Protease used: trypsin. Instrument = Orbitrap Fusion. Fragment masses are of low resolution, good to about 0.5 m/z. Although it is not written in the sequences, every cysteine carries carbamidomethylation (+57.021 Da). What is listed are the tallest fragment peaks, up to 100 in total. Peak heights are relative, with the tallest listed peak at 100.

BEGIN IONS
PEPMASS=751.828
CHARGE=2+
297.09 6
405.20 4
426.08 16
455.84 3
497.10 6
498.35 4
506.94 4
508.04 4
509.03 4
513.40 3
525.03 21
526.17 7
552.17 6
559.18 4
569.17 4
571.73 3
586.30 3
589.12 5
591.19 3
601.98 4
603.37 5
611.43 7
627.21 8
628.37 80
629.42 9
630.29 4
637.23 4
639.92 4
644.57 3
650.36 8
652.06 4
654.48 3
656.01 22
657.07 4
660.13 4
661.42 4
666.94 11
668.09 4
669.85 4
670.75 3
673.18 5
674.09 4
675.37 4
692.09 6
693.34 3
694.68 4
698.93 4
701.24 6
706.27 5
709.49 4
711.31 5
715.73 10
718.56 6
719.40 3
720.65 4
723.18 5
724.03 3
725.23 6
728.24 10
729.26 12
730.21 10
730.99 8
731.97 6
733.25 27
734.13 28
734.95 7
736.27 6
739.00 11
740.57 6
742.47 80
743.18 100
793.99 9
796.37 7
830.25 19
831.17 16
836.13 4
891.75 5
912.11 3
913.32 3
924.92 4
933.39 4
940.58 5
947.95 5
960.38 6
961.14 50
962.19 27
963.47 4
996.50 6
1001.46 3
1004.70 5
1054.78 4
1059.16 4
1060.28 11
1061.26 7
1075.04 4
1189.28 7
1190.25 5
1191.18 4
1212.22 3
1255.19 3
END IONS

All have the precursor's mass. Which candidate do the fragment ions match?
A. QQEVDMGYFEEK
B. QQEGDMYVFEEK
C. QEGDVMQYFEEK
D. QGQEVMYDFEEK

Final answer: D, QGQEVMYDFEEK. Counting the matched b and y ions gives 5 for A, 4 for B, 4 for C and 9 for D.

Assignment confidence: confident
Assignments:
* 297.09 = b3-NH3+
* 426.08 = b4-NH3+
* 525.03 = b5-NH3+
* 526.17 = b5-NH3+ M+1
* 552.17 = y4+
* 656.01 = b6-NH3+
* 657.07 = b6-NH3+ M+1
* 666.94 = y5+
* 668.09 = y5+ M+1
* 673.18 = b6+
* 742.47 = precursor-H2O++
* 830.25 = y6+
* 836.13 = b7+
* 961.14 = y7+
* 962.19 = y7+ M+1
* 1060.28 = y8+
* 1061.26 = y8+ M+1
* 1189.28 = y9+
* 1190.25 = y9+ M+1